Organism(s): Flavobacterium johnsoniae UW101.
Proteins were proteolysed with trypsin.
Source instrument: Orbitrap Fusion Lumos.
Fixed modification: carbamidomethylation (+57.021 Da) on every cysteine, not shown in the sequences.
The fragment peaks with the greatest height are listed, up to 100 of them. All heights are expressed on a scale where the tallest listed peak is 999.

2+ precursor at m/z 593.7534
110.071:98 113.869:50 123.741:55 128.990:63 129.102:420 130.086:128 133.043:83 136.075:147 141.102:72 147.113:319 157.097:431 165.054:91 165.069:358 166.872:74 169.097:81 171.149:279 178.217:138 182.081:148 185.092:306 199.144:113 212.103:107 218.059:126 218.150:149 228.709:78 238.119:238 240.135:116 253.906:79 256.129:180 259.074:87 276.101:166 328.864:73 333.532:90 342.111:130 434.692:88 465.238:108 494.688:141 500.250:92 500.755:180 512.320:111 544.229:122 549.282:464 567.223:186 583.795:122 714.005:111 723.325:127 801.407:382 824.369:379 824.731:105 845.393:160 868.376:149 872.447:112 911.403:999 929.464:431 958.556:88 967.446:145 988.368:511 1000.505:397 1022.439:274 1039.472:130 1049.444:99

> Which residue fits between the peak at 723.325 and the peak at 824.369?
A residue mass of 101.048, that of threonine (T), matches the observed gap of 101.044.

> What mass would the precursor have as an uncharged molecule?
Taking the proton mass 1.00728 off the m/z and then multiplying by 2 gives 1185.492 Da.

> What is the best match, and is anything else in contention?
M[Oxidation]QSTRPAGCY (99%)

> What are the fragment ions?
133.043 immonium C(cam), 136.075 immonium Y, 182.081 y1, 212.103 b2-64, 259.074 b2-17, 276.101 b2, 342.111 y2, 567.223 y5, 723.325 y6, 824.369 y7, 845.393 b8, 911.403 y8, 1022.439 y9-17